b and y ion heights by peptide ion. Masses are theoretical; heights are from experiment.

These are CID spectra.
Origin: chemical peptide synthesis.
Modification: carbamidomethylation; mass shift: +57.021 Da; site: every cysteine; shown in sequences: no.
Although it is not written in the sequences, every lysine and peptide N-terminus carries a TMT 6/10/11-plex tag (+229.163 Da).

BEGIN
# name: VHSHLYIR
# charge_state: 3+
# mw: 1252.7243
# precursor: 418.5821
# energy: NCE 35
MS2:
> 175.119;19 (y1)
> 226.137;3 (y3++)
> 233.652;8 (b2++)
> 277.168;6 (b3++)
> 282.679;2 (y4++)
> 288.203;11 (y2)
> 329.239;13 (b1)
> 345.698;61 (b4++)
> 351.208;41 (y5++)
> 394.724;55 (y6++)
> 402.240;39 (b5++)
> 451.266;68 (y3)
> 463.254;5 (y7++)
> 466.298;52 (b2)
> 483.772;23 (b6++)
> 540.314;16 (b7++)
> 553.330;29 (b3)
> 564.350;100 (y4)
> 690.388;5 (b4)
> 701.409;8 (y5)
> 788.441;2 (y6)
END